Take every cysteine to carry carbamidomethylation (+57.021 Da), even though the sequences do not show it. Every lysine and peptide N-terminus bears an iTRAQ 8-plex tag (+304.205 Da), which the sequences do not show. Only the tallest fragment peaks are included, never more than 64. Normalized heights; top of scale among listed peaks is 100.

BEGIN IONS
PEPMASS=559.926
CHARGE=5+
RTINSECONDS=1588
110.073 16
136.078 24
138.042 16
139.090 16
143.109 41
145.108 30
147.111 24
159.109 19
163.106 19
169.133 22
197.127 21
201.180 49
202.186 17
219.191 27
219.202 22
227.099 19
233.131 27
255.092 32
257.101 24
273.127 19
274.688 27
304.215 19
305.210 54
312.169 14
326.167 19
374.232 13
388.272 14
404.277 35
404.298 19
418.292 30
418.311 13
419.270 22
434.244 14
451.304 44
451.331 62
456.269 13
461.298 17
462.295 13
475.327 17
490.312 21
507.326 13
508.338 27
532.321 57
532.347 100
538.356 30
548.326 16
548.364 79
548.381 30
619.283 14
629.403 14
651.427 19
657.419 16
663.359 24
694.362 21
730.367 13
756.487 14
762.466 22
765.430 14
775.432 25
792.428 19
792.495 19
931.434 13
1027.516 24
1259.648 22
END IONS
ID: LNPYLESGQVKPVVDPK - good
Elemental formula: C107[13C]21H211N30[15N]3O35 | Calculated monoisotopic mass: 2794.6361 Da | Intensity explained: 23% | Bond coverage: 5 of 16
Interpreted peaks:
immonium Y	136.078
y2++	274.688
tag ion	305.210
b1	418.292
b2	532.347
y2	548.364
b3	629.403
y4	762.466
b4-NH3	775.432

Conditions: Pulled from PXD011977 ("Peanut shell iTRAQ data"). The sample was obtained from Arachis hypogaea. Protein cleavage by trypsin. Source instrument: TripleTOF 5600.